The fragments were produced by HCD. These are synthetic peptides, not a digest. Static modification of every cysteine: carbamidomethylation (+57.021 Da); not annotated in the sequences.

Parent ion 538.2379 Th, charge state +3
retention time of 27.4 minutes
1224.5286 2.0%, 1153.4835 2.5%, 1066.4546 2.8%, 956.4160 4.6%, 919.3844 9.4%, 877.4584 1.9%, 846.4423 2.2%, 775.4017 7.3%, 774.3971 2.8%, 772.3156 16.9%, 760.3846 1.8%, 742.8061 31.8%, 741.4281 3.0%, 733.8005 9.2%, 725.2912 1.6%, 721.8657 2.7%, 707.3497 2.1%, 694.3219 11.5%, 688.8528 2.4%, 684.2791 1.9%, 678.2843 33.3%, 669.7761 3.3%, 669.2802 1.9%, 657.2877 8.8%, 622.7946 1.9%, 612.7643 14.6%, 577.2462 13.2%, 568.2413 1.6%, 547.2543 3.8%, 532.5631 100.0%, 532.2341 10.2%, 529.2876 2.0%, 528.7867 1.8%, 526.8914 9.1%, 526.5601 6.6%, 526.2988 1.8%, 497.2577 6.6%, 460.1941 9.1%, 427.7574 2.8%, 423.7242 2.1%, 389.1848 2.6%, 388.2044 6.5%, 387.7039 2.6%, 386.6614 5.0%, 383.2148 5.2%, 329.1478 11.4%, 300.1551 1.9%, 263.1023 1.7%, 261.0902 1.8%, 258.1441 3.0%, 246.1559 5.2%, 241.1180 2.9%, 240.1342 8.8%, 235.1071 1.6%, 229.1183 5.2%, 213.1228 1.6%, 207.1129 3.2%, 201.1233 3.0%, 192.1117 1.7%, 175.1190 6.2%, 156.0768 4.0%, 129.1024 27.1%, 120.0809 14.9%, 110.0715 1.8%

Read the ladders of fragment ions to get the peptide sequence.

Precursor m/z 538.2379 at 3+ works out to 1611.692 Da neutral mass.

The y series is read from the C-terminus and starts from water plus a proton (19.018):
y1 175.1190: +156.1012 = R
y2 246.1559: +71.0369 = A
y3 383.2148: +137.0589 = H
y4 497.2577: +114.0429 = N
y5 657.2877: +160.0300 = C(+57.02)
y6 772.3156: +115.0279 = D
y7 919.3844: +147.0688 = F
y8 1066.4546: +147.0702 = F
y9 1153.4835: +87.0289 = S
y10 1224.5286: +71.0451 = A
Delta mass, final y ion to intact peptide (MH+): 388.17 = an open gap

b series, N-terminal residue first, counted from a proton (1.007):
b2 258.1441: +257.1368 = a mass that would fit E + K, or R + T
b3 389.1848: +131.0407 = M
b5 547.2543: +158.0695 = a mass that would fit A + S, or G + T
b6 694.3219: +147.0676 = F
b8 956.4160: +262.0941 = a mass that would fit D + F, or M + M

From these steps alone: <gap 257.1368>MASFFDCNHAR.

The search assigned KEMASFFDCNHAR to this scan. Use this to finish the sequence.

- KE: calculated 257.138, observed 257.1368
Calculated mass 1611.692 Da; observed 1611.692 Da.

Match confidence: very high, 99%
Fragment matches: immonium H at 110.0715, immonium F at 120.0809, y1 at 175.1190, y3^2 at 192.1117, internal-SF-CO at 207.1129, internal-SF at 235.1071, b2-H2O at 240.1342, b2-NH3 at 241.1180, y2 at 246.1559, b2 at 258.1441, internal-EM at 261.0902, internal-FD at 263.1023, y5^2 at 329.1478, y3 at 383.2148, y6^2 at 386.6614, b3 at 389.1848, y7^2 at 460.1941, y4 at 497.2577, prec-H2O^3 at 532.2341, prec-NH3^3 at 532.5631, b5 at 547.2543, y9-H2O^2 at 568.2413, y9^2 at 577.2462, y10^2 at 612.7643, y5 at 657.2877, y11-H2O^2 at 669.2802, y11-NH3^2 at 669.7761, y11^2 at 678.2843, b11^2 at 684.2791, b6 at 694.3219, y12-H2O^2 at 733.8005, y12^2 at 742.8061, y6 at 772.3156, y7 at 919.3844, b8 at 956.4160, y8 at 1066.4546, y9 at 1153.4835, y10 at 1224.5286